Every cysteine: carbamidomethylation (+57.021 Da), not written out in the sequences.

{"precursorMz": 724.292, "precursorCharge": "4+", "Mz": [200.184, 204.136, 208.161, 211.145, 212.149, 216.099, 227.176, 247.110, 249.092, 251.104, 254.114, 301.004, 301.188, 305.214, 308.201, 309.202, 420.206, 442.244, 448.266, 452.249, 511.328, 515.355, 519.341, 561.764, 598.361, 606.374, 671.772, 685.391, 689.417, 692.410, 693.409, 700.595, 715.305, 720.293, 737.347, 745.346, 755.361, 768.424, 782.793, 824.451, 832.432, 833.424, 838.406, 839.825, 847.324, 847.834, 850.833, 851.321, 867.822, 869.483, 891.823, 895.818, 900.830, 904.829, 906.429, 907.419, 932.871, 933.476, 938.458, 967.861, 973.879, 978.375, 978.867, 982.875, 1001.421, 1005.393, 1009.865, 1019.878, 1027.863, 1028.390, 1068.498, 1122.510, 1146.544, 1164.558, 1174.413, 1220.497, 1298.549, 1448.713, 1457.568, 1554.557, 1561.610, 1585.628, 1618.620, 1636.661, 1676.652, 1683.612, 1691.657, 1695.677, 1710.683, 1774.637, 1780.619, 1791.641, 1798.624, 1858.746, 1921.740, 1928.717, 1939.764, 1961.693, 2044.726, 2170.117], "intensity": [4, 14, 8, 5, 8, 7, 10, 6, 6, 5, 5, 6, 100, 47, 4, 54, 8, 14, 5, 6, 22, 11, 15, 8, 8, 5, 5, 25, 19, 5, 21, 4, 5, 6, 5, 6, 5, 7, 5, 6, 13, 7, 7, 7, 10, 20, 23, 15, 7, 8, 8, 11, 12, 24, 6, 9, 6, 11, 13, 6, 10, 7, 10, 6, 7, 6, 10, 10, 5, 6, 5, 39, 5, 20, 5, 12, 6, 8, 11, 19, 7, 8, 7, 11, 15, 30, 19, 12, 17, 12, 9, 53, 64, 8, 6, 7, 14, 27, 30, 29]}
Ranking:
1. GRLDSSEM(ox)DHS(ph)ENEDYTM(ox)SSPLPGK - likely, 70%
2. GRLDS(ph)SEM(ox)DHSENEDYTM(ox)SSPLPGK - long shot, 15%
3. GRLDSS(ph)EM(ox)DHSENEDYTM(ox)SSPLPGK - long shot, 10%
The fragments leave the site open.
Measured neutral mass: 2893.139 Da
Fragment ions for the leading candidate: y2 (204.14) | y3 (301.19) | internal PLP (308.20) | b3-H2O (309.20) | b4 (442.24) | y5 (511.33) | y6 (598.36) | b12-H3PO4 2+ (671.77) | y7 (685.39) | b7 (745.35) | y8-CH4SO (768.42) | y8 (832.43) | b15-H3PO4 2+ (850.83) | y9-CH4SO (869.48) | y9 (933.48) | b17-H3PO4 2+ (982.88) | b13 (1554.56) | b14-H3PO4 (1585.63) | b14 (1683.61) | b15-H2O (1780.62) | b15 (1798.62) | b16 (1961.69) | b17-H2O (2044.73)

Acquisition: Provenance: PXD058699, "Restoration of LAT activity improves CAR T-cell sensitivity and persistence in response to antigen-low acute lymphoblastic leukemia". Origin (species): Homo sapiens. The enzyme used for digestion was trypsin. The peptides were measured on Q Exactive HF-X. Fragments with a clear isotope pattern were recalculated as singly charged ions.